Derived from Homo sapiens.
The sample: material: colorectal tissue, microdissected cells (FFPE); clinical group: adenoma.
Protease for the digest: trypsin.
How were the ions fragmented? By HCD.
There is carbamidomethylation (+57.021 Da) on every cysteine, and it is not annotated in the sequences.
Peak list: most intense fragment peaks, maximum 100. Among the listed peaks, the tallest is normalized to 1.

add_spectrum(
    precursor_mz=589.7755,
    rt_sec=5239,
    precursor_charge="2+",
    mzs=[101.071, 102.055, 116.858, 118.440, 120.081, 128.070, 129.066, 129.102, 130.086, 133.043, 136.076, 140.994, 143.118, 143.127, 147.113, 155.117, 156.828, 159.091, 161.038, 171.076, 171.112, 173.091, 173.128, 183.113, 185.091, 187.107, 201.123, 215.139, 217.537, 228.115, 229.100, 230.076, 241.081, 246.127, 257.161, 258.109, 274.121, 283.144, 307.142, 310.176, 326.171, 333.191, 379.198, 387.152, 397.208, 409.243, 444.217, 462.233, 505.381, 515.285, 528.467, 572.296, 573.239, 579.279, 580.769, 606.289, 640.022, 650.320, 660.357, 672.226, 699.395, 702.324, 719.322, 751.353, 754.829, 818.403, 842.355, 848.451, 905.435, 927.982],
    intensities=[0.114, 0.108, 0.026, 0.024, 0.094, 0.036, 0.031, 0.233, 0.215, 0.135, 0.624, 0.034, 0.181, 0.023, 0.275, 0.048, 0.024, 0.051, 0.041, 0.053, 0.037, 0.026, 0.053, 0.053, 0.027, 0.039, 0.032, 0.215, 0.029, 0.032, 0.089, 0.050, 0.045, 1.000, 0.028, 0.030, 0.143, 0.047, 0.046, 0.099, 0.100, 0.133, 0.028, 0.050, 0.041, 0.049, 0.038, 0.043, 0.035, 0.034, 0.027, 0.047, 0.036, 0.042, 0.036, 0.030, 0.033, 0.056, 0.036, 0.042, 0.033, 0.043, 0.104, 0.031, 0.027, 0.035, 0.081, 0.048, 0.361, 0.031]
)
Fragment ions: 101.071 (imm Q) | 102.055 (imm E) | 129.102 (y1-18) | 130.086 (y1-17) | 133.043 (a1) | 147.113 (y1) | 159.091 (imm W) | 173.128 (int(IS-28)) | 183.113 (int(IS-18)) | 187.107 (int(SV)) | 201.123 (int(IS)) | 246.127 (a2) | 258.109 (int(QE)) | 274.121 (b2) | 333.191 (y2) | 387.152 (int(QEE)) | 462.233 (y3) | 580.769 (precursor-18^2+) | 818.403 (y6) | 905.435 (y7)
Candidate: CISVQEEWK
Confidence in the match: strong
Molecular formula: C51H79N13O17S | Calculated monoisotopic mass: 1177.5438 Da | Precursor mass error: -6.2 ppm | Cleavages seen: 5 of 8 | Source protein: Tetratricopeptide repeat protein 39B (TTC39B, Q5VTQ0)